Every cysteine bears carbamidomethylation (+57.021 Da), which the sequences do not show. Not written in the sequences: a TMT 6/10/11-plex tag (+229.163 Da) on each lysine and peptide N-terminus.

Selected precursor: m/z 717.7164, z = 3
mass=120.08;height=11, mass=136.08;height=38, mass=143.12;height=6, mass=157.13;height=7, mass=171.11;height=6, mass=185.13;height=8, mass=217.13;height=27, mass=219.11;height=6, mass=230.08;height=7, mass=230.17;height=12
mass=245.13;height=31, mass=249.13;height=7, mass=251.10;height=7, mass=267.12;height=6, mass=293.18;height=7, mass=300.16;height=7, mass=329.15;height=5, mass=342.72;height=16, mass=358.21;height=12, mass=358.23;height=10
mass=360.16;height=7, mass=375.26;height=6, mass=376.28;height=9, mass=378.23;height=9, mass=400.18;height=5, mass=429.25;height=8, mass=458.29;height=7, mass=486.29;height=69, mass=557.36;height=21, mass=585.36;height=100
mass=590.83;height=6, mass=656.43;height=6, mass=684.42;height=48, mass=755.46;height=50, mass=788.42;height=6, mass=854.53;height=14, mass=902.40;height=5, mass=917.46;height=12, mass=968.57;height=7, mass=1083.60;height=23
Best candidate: GAQVVAVNDPFIALDYMV
Confidence in the match: very high
Runners-up: none close
Modified residues: only the fixed ones
Molecular formula: C96[13C]4H156N21[15N]O28S
Calculated monoisotopic mass: 2150.1285 Da
Explained intensity: 85%
Backbone bonds with an ion: 9 of 17
Protein: glyceraldehyde-3-phosphate dehydrogenase (phosphorylating) (Gapdh, A0A075E2F3)
Order not shown by the fragments: G1-A2, P10-Y16, M17-V18
Fragment assignments:
y2: 249.13
b2: 358.23
b3: 486.29
b4: 585.36
b5: 684.42
b6: 755.46
b7: 854.53
b8: 968.57
b9: 1083.60
a3: 458.29
a4: 557.36
a5: 656.43
internal VA-CO: 143.12
internal IA-CO: 157.13
internal VA: 171.11
internal IA: 185.13
internal PF-CO: 217.13
internal ND: 230.08
internal PF: 245.13
internal ALD: 300.16
internal VND: 329.15
internal PFI: 358.21
internal DPF: 360.16
internal AVND: 400.18
internal PFIA: 429.25
imm F: 120.08
imm Y: 136.08
whole tag: 230.17

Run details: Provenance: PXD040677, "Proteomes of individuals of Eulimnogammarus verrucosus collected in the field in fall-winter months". Source species: Eulimnogammarus verrucosus. Experimental condition: material: whole body; setting: lake littoral, field collected. Enzyme: trypsin. Source instrument: Q Exactive HF. Where isotope peaks gave a fragment's charge, it was converted to its singly charged m/z.